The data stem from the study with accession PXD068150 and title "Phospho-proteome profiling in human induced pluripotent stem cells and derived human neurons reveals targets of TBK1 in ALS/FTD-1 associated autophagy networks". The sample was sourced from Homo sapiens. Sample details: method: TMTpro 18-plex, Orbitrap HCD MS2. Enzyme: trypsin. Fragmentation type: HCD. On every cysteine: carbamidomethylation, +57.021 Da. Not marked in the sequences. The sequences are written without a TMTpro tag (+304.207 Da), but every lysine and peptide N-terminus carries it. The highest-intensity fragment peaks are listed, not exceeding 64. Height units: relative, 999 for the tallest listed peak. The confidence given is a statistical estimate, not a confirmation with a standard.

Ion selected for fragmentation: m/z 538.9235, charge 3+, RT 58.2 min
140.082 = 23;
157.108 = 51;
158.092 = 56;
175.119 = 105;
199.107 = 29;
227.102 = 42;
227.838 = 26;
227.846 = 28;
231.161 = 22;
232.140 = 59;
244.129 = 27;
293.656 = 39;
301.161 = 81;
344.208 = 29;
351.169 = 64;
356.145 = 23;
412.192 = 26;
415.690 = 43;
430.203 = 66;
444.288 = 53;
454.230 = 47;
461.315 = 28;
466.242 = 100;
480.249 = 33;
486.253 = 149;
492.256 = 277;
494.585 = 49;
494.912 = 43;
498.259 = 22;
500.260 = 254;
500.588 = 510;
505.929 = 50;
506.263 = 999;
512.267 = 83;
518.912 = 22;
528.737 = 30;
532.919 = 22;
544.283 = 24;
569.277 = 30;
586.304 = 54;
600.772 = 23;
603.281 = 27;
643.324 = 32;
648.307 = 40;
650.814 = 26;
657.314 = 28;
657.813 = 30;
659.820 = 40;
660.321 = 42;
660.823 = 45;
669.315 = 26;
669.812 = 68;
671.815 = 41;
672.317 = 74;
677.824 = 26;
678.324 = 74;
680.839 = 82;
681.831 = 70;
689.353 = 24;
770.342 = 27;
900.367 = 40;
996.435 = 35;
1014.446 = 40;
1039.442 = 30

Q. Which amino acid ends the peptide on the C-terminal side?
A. Arginine, i.e. R.

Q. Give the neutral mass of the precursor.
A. Multiplying (m/z − 1.00728) by 3 gives a neutral mass of 1613.749 Da.

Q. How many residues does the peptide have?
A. Its length is 10 residues.

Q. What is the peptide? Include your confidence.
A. RPEEDRES[Phospho]GR [very high, 99%]

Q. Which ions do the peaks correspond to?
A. 157.108 -> y1-H2O; 158.092 -> y1-NH3; 175.119 -> y1; 231.161 -> b1²⁺; 232.140 -> y2; 293.656 -> y5-H3PO4²⁺; 301.161 -> y3-H3PO4; 344.208 -> b3²⁺; 351.169 -> y6-H3PO4²⁺; 356.145 -> int PEE; 415.690 -> y7-H3PO4²⁺; 430.203 -> y4-H3PO4; 461.315 -> b1; 466.242 -> b5²⁺; 506.263 -> precursor-H3PO4³⁺; 528.737 -> y9-H3PO4²⁺; 532.919 -> precursor-H2O³⁺; 586.304 -> y5-H3PO4; 643.324 -> b8-H3PO4²⁺

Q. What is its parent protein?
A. Serine/threonine-protein kinase MARK2 (MARK2, Q7KZI7), residues 436 to 445.